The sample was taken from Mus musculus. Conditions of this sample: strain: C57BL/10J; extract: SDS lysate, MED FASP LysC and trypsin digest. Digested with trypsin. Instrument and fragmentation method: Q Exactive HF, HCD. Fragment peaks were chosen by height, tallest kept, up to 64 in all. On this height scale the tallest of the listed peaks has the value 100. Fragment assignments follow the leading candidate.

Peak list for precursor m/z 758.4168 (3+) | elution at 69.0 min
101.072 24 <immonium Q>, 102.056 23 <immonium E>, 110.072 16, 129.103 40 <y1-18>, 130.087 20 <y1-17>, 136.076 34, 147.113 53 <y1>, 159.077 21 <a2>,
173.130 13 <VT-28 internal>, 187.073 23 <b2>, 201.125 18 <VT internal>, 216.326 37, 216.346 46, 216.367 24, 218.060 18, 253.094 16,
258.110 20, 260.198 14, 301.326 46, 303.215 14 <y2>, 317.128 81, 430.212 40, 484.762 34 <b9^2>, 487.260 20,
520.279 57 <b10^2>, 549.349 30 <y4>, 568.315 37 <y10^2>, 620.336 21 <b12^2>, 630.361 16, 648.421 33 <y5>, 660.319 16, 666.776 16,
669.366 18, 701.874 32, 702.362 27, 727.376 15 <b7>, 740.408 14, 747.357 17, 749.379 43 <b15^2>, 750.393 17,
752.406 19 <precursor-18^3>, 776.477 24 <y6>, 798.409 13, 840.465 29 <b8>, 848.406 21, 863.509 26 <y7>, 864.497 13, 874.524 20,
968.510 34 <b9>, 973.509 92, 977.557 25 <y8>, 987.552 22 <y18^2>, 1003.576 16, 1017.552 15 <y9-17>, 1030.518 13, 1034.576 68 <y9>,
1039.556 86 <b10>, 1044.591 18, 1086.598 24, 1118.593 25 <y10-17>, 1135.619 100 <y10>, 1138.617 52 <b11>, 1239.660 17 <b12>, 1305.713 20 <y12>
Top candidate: GELAAREIQAVTGNSQVFVRK
Match probability: 99%
Modifications: none | Chemical formula: C98H165N31O31 | Theoretical neutral mass: 2272.2288 Da | Explained intensity: 57% | Cleavages seen: 15 of 20 | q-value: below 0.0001 | From protein: Retinol dehydrogenase 11 (Rdh11, Q9QYF1) | Location: 75-95 | Species: Mus musculus | Observed mass: 2272.229 Da | Order not shown by the fragments: G1-E2, A4-E7, F18-V19
Probably co-isolated: NCVILPHIGSATYK [z=2] - b2 218.060, b3 317.128, b4 430.212, y9 973.509, y10 1086.598